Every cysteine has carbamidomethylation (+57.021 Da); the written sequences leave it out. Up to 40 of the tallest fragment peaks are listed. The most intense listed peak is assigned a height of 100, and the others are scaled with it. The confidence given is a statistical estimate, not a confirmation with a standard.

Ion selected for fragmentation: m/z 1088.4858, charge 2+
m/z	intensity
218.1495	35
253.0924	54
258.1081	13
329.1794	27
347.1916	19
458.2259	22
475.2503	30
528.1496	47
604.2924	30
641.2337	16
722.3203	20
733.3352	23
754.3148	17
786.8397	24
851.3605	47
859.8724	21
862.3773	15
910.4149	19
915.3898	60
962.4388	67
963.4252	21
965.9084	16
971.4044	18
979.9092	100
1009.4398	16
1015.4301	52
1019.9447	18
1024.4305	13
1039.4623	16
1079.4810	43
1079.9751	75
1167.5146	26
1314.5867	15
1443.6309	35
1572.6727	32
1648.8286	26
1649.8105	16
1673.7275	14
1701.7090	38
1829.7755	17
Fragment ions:
| m/z | ion |
|---|---|
| 218.15 | y2 |
| 347.19 | y3 |
| 475.25 | y4 |
| 604.29 | y5 |
| 733.34 | y6 |
| 862.38 | y7 |
| 1009.44 | y8 |
| 1648.83 | y13 |
| 962.44 | y15++ |
| 1019.94 | y16++ |
| 253.09 | b2 |
| 528.15 | b4 |
| 641.23 | b5 |
| 754.31 | b6 |
| 910.41 | b7 |
| 1039.46 | b8 |
| 1167.51 | b9 |
| 1314.59 | b10 |
| 1443.63 | b11 |
| 722.32 | b11++ |
| 1572.67 | b12 |
| 786.84 | b12++ |
| 1701.71 | b13 |
| 851.36 | b13++ |
| 1829.78 | b14 |
| 915.39 | b14++ |
| 979.91 | b15++ |
| 1015.43 | b16++ |
| 329.18 | y3-H2O |
| 458.23 | y4-NH3 |
| 971.40 | b15-NH3++ |
| 1673.73 | a13 |
| 1079.48 | parent-H2O++ |
| 1079.98 | parent-NH3++ |
| 258.11 | int(EQ) |
Likeliest peptide: HDCDLLREQFEEEQEAK
Confidence: 99%
Other contenders: none found
Formula: C90H138N26O35S; Mass error: +1.5 ppm; Bond coverage: 15 of 16; Order not fixed by the main ion series: C3-D4

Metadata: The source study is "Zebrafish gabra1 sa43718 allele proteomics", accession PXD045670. Origin (species): Danio rerio. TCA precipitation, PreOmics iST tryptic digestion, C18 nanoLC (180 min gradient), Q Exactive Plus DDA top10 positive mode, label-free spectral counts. Recorded for this sample: material: whole brain homogenate. For digestion, trypsin was used.